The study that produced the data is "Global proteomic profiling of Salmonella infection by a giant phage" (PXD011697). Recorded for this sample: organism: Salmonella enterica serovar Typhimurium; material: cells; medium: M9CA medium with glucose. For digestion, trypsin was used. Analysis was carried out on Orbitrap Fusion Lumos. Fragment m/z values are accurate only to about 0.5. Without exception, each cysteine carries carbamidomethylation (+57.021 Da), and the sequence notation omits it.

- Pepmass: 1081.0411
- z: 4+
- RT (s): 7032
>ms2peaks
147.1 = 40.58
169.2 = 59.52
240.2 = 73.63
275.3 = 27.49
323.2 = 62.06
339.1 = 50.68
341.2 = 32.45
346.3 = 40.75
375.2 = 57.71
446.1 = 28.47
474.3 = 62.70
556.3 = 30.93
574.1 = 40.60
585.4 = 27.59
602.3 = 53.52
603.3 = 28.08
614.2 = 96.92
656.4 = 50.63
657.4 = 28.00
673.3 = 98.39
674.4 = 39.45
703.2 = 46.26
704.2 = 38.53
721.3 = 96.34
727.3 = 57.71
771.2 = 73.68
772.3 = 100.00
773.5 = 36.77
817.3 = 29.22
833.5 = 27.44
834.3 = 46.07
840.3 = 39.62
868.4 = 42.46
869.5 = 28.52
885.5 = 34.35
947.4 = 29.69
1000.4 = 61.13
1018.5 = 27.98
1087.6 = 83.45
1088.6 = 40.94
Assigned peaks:
- 147.1: y1
- 275.3: y2
- 346.3: y3
- 474.3: y4
- 602.3: y5
- 673.3: y6
- 885.5: y8
- 1087.6: y10
- 771.2: y15++
- 375.2: b3
- 446.1: b4
- 574.1: b5
- 721.3: b6
- 834.3: b7
- 947.4: b8
- 1018.5: b9
- 585.4: y5-NH3
- 703.2: b6-H2O
- 817.3: b7-NH3
- 1000.4: y9 or b9-H2O
- 603.3: y5 isotope
- 674.4: y6 isotope
- 1088.6: y10 isotope
Best candidate: (ac)-CGDAQM(ox)LLAEEQTQLAHLNNTAVTIPAATLSDLVAQQAQK
Match probability: 30%